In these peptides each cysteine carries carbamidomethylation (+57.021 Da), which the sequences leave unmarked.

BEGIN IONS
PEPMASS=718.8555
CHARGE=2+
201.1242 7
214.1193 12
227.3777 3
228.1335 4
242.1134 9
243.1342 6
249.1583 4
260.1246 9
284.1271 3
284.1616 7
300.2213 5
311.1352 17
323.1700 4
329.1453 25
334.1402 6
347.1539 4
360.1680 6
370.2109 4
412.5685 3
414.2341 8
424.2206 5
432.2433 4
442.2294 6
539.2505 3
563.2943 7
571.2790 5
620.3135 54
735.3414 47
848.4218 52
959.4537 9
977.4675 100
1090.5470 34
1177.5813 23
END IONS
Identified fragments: 563.2943: y4; 620.3135: y5 +G; 735.3414: y6 +D; 848.4218: y7 +L; 977.4675: y8 +E; 1090.5470: y9 +I; 1177.5813: y10 +S; 260.1246: b3 +TGT; 347.1539: b4 +S; 360.1680: y2-NH3; 959.4537: y8-H2O; 242.1134: b3-H2O; 329.1453: b4-H2O; 442.2294: b5-H2O; 571.2790: b6-H2O; 201.1242: int(SI); 243.1342: int(IE)
Proposed sequence: TGTSIELDGSVW[+15.9949]R
Chance of being right: 0.70
Close rivals: none of these, probability 0.30

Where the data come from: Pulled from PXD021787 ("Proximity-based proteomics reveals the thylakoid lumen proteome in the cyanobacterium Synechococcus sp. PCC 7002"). Species in the dataset: Synechococcus sp. and Picosynechococcus sp. PCC 7002. Experimental condition: strain: PCC 7002; material: cells; medium: A+ medium, 37 °C, continuous light; treatment: biotin-phenol 2.5 mM 30 min then H2O2 10 mM 1 min (APEX2 labelling); extract: streptavidin enrichment of biotinylated proteins, on-bead trypsin digest. Digestion protease: trypsin. Analysis was carried out on Q Exactive HF-X. Charge deconvolution was applied to those fragments whose charge was readable.